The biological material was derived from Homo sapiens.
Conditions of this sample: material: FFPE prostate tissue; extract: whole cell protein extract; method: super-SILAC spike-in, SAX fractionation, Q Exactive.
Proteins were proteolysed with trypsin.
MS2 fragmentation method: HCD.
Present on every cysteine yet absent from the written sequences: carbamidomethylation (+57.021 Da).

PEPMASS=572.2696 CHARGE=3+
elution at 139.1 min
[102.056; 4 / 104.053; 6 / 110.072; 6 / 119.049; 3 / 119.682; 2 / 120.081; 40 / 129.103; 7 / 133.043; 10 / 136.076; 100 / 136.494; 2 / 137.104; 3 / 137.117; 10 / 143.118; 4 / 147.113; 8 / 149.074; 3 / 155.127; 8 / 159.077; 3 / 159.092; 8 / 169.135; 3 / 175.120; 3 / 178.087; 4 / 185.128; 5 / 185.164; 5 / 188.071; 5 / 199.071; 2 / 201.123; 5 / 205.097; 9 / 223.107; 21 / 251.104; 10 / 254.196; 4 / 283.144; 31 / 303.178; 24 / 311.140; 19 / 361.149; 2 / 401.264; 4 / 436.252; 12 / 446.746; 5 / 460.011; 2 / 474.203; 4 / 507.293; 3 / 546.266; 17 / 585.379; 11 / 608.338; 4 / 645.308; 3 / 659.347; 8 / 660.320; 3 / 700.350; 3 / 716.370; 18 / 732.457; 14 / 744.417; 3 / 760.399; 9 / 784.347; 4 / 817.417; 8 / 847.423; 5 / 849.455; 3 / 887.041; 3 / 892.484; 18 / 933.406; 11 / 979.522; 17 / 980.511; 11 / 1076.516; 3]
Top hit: YFYFYNTGLQN[Deamidated]QR
Certainty: 75%
Could also be: YFYFYNTGLQ[Deamidated]NQR, 20%
Protein's organism: Homo sapiens
Observed mass: 1713.787 Da
Peaks accounted for under the best match: 175.12 [y1] | 303.18 [y2] | 546.27 [y4] | 659.35 [y5] | 716.37 [y6] | 817.42 [y7] | 311.14 [b2] | 474.20 [b3] | 1076.52 [y9-H2O] | 283.14 [a2] | 159.08 [int(TG)] | 120.08 [immonium F] | 136.08 [immonium Y]